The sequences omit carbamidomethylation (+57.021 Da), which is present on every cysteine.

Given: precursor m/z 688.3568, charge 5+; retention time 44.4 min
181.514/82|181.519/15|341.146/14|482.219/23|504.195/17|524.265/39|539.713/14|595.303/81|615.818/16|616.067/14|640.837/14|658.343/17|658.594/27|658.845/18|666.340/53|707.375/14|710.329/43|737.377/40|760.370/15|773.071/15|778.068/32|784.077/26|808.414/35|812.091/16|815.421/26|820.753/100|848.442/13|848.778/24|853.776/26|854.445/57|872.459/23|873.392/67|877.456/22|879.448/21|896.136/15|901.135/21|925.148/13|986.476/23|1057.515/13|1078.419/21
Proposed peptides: {"GLM(+15.99)LQLVRPRPGTDTPHFSPDQVAAAAAFMAR": "fairly confident"}
Modifications: oxidation on M3; Formula: C151H241N45O43S2; Share of listed intensity explained: 43%; Bond coverage: 9 of 31; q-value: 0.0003; Observed mass: 3436.748 Da; Residues whose order the peaks leave open: G1-S19, P20-D21, F29-R32
Matched peaks:
| m/z | ion |
|---|---|
| 820.753 | b22^3 |
| 595.303 | y5 |
| 666.340 | y6 |
| 737.377 | y7 |
| 524.265 | y4 |
| 808.414 | y8 |
| 778.068 | b21^3 |
| 853.776 | b23^3 |
| 877.456 | b24^3 |
| 901.135 | b25^3 |
| 879.448 | y9 |
| 341.146 | int PDQ |
| 707.375 | b19^3 |

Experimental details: Biological source: Chlamydomonas reinhardtii. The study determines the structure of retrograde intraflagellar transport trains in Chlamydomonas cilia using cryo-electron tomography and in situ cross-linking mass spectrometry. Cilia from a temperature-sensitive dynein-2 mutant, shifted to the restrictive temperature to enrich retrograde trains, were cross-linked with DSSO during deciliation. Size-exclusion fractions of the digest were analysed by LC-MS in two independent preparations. Sample conditions: strain: CC-4422 (dhc1b-3, mt+); genotype: dhc1b-3 temperature-sensitive dynein-2 heavy chain mutant; material: cilia; treatment: 34 °C for 10 hours, in situ DSSO cross-linking; medium: Tris-acetate-phosphate (TAP); extract: DSSO cross-linked peptides, size exclusion chromatography fraction; fraction: SEC B2. Proteins were cut into peptides with trypsin. Instrument for these spectra: Orbitrap Eclipse.